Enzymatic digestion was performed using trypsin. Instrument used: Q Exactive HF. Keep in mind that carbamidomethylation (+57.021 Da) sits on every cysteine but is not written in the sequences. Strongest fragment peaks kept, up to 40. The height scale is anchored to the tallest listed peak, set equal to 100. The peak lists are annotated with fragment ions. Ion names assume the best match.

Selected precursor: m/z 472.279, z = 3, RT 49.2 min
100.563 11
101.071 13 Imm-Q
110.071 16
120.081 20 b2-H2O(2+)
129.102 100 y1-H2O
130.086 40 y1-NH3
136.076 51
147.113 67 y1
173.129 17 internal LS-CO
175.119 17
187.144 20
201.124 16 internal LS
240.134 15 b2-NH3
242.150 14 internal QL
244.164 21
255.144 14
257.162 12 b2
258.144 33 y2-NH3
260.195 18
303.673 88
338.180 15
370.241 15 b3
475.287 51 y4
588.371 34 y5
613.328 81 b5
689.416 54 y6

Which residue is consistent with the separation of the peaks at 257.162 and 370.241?
The gap is 113.079, which matches leucine or isoleucine (L/I), residue mass 113.084.

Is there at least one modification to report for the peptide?
Modifications to report: none.

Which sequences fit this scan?
KQLQDLTLSLQK
Estimated confidence: 99%
Competing matches: none close

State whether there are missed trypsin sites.
The peptide has 1, after K1.